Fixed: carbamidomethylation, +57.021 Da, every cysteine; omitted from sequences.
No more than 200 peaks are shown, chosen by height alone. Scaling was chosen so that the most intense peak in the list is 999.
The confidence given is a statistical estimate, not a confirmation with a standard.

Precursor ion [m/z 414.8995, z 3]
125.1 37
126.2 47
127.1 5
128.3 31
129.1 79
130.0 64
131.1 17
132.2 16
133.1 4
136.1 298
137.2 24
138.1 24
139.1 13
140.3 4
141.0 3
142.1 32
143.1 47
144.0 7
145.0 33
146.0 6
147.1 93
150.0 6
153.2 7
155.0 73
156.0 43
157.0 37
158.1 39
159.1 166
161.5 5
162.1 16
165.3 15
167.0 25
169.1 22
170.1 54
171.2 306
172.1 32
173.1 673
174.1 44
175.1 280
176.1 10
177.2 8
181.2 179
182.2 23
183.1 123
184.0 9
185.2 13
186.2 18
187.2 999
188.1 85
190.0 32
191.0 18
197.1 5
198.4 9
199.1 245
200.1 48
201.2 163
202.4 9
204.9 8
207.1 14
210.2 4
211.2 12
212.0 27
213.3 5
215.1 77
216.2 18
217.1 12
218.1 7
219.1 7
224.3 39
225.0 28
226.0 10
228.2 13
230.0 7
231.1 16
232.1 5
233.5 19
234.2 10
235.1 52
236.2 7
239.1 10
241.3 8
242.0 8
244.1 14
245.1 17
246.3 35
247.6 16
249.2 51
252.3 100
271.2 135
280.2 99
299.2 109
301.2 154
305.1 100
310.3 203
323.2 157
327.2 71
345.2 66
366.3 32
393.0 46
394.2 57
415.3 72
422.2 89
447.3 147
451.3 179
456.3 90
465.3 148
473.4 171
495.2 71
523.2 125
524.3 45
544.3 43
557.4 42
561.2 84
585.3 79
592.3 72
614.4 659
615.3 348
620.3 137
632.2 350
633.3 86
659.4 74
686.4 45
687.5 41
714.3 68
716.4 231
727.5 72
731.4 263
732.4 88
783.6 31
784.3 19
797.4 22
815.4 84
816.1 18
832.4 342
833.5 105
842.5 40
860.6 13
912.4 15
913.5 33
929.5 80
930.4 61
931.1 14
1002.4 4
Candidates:
- LSLPTVANHYK - 0.99
Mods: none
Calculated mass: 1241.6768 Da
Mass error: -0.1 ppm
Bonds covered: 8 of 10
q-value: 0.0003
Observed mass: 1241.677 Da
Identified fragments: y1 at 147.1, y2 at 310.3, y3 at 447.3, y5 at 632.2, y6 at 731.4, y6(2+) at 366.3, y7 at 832.4, y8 at 929.5, y8(2+) at 465.3, b2 at 201.2, y4-NH3 at 544.3, y7-NH3 at 815.4, y8-H2O(2+) at 456.3, b2-H2O at 183.1, a2 at 173.1, imm Y at 136.1, y5 13C at 633.3, y6 13C at 732.4, y7 13C at 833.5

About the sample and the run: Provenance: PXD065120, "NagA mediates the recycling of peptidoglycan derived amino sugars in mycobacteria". organism=Mycolicibacterium smegmatis. Conditions of this sample: material: whole cells; medium: Middlebrook 7H9; time: mid-exponential phase (OD600 0.8); genotype: nagA deletion mutant. Proteolysis: trypsin. Analysis was carried out on Orbitrap Fusion. Expect fragment mass errors of up to 0.5 m/z.